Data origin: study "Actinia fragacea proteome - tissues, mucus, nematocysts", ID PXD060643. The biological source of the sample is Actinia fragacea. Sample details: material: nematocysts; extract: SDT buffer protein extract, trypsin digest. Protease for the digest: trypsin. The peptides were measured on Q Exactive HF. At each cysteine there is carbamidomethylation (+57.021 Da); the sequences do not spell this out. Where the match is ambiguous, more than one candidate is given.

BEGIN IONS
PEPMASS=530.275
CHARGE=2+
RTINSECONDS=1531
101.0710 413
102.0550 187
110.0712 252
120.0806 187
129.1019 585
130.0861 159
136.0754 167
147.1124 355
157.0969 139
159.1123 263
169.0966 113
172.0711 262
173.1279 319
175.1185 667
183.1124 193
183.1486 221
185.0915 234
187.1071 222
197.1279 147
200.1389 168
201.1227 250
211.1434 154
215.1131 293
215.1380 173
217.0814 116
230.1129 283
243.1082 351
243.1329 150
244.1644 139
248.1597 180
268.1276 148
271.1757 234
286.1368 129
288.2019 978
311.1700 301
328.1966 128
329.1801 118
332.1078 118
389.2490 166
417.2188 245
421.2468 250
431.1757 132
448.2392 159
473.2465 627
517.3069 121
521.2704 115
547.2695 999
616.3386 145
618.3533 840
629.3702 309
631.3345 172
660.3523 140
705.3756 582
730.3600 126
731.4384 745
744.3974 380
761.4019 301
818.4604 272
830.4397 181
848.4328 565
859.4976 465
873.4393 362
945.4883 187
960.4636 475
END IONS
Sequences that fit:
1. VSEDVLNQR, 99%
Calculated monoisotopic mass: 1058.5356 Da; Matched intensity: 21%; Bonds covered: 6 of 8; Source protein: Ankyrin repeat domain-containing protein 13D-like (LOC116297790, A0A6P8IB23); Location: 232-240; Observed mass: 1058.535 Da
Ion assignments: 101.0710 (immonium Q) | 102.0550 (immonium E) | 159.1123 (a2+) | 169.0966 (b2-H2O+) | 175.1185 (y1+) | 187.1071 (b2+) | 417.2188 (y3+) | 431.1757 (b4+) | 521.2704 (parent-H2O++) | 629.3702 (y5+) | 744.3974 (y6+) | 873.4393 (y7+) | 960.4636 (y8+)
Further peaks fit a co-eluting peptide: VTQITQTIR (2+), giving 201.1227 (b2+) | 288.2019 (y2+) | 329.1801 (b3+) | 389.2490 (y3+) | 517.3069 (y4+) | 618.3533 (y5+) | 731.4384 (y6+) | 859.4976 (y7+)